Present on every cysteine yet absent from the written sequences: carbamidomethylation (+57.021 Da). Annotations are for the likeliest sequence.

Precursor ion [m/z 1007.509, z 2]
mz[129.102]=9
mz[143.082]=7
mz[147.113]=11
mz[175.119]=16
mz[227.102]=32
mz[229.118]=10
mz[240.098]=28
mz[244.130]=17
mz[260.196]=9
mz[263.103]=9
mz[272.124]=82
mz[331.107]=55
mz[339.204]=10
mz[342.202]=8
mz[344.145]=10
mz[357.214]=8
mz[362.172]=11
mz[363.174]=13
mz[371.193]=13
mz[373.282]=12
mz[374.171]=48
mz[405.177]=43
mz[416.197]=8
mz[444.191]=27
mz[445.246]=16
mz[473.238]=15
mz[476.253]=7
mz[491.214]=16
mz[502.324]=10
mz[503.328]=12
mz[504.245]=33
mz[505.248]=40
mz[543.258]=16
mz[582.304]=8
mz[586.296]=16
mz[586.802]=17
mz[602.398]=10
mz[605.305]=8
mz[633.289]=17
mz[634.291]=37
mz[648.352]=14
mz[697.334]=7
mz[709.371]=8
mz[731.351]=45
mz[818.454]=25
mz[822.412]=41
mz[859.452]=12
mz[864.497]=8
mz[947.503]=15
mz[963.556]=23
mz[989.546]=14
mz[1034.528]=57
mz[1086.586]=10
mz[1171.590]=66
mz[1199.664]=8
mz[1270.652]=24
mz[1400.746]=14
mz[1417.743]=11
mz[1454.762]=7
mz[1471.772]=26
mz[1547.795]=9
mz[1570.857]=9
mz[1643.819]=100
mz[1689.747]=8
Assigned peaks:
175.12	y1 +R
648.35	y5
818.45	y7 +GL
947.50	y8 +E
1034.53	y9 +S
1171.59	y10 +H
586.30	y10^2
1270.65	y11 +V
1417.74	y12 +F
709.37	y12^2
1643.82	y14 +PE
822.41	y14^2
272.12	b2 +[+43.0058]-DL
371.19	b3 +V
244.13	a2
374.17	PEF internal
473.24	VPEF internal
697.33	PEFVHS internal
586.80	y10^2 iso1
Best match: [+43.0058]-DLVPEFVHSEGLSCLIR, very strong, 99%
Mods: carbamylation on the N-terminus | Molecular formula: C88H140N24O28S | Monoisotopic mass: 2012.9990 Da | Intensity explained: 44% | Bond coverage: 10 of 16 | Taxon: Homo sapiens | Neutral mass: 2013.003 Da

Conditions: organism=Homo sapiens. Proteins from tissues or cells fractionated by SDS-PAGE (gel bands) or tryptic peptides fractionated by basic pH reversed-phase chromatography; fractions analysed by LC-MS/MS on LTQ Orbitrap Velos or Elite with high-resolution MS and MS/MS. Sample details: clinical group: histologically normal; time: adult; material: monocytes; extract: basic reversed-phase peptide fractionation; method: basic reversed-phase fractionation, LTQ Orbitrap Elite; fraction: 22. For digestion, trypsin was used. Ions fragmented via HCD.